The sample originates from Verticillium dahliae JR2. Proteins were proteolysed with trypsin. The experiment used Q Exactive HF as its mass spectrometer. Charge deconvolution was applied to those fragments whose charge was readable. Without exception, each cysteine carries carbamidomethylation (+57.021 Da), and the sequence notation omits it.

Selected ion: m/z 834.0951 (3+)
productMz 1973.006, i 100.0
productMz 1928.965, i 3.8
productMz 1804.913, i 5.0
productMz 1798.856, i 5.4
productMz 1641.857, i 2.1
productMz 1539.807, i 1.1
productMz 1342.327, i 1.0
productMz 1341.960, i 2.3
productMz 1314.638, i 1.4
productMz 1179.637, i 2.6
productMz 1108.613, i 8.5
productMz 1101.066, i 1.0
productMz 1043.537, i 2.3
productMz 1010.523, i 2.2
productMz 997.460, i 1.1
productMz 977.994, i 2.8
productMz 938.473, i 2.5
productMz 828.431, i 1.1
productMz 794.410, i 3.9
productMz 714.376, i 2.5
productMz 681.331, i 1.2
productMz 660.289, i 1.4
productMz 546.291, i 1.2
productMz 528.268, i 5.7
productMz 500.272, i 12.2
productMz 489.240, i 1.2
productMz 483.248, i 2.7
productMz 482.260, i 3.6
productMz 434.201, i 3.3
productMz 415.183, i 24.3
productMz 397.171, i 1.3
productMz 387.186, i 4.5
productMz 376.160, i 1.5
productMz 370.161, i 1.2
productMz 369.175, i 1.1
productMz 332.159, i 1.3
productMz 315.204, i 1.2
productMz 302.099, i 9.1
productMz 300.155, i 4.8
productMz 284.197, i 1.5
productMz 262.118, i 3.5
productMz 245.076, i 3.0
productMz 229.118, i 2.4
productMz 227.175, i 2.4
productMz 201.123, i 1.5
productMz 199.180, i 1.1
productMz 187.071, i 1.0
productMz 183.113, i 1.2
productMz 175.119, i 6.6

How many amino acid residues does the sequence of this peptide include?
23 residues long.

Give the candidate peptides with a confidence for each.
LGEDIPAYTLIATQTPRPESGDR
Match confidence: very strong

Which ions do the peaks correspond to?
y1	175.119
int. GE	187.071
int. LI-CO	199.180
int. DI-CO	201.123
int. LI	227.175
int. DI	229.118
int. ED	245.076
b3	300.155
int. GED	302.099
int. PAY	332.159
a4	387.186
b4-H2O	397.171
b4	415.183
y4	434.201
a5	500.272
b5	528.268
int. PAYTL	546.291
y6	660.289
y13++	714.376
prec-NH3+++	828.431
y17++	938.473
y18-H2O++	977.994
y9-NH3	997.460
y19++	1043.537
y20++	1101.066
y12	1314.638
y15	1641.857
y16	1804.913
y18	1973.006